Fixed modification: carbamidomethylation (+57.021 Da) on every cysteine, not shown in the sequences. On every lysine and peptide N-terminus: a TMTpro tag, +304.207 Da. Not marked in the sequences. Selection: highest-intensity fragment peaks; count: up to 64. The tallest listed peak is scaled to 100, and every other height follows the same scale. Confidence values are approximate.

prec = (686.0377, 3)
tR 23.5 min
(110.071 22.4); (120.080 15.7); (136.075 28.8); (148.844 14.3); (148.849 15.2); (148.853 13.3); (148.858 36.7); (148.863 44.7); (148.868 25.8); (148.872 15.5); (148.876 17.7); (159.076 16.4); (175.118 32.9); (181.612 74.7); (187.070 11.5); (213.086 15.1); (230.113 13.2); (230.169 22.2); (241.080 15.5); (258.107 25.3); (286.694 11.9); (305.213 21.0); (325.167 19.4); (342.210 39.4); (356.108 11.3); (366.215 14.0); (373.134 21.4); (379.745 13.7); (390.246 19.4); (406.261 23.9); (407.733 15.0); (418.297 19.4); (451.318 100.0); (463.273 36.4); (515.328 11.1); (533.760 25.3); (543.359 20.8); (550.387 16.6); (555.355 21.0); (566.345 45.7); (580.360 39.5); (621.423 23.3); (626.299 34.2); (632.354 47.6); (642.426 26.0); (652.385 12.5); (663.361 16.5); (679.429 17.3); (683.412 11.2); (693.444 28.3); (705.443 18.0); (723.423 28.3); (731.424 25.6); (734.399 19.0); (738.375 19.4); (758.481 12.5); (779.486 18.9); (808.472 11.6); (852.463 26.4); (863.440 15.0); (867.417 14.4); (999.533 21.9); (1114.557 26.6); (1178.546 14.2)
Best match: EASAAEEADVHVAVVVR
Assignment confidence: firm, 99%
Mods: only the fixed ones
Precursor error: -0.4 ppm
Backbone bonds with an ion: 8 of 16
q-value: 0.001
Precursor neutral mass: 2055.091 Da
Labelled peaks:
175.12  y1
543.36  y5
642.43  y6
779.49  y7
390.25  y7 2+
663.36  b4
734.40  b5
863.44  b6
1178.55  b9
406.26  a1
110.07  H immonium
305.21  intact tag

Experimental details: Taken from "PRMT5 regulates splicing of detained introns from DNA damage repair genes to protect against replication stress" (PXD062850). Origin (species): Homo sapiens. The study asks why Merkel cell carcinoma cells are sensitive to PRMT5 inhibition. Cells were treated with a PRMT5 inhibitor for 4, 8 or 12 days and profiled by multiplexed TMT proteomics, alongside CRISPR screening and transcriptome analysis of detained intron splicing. Experimental condition: material: Merkel cell carcinoma cells. Proteolysis: trypsin. The measurements used Orbitrap Eclipse as the mass spectrometer and HCD for fragmentation.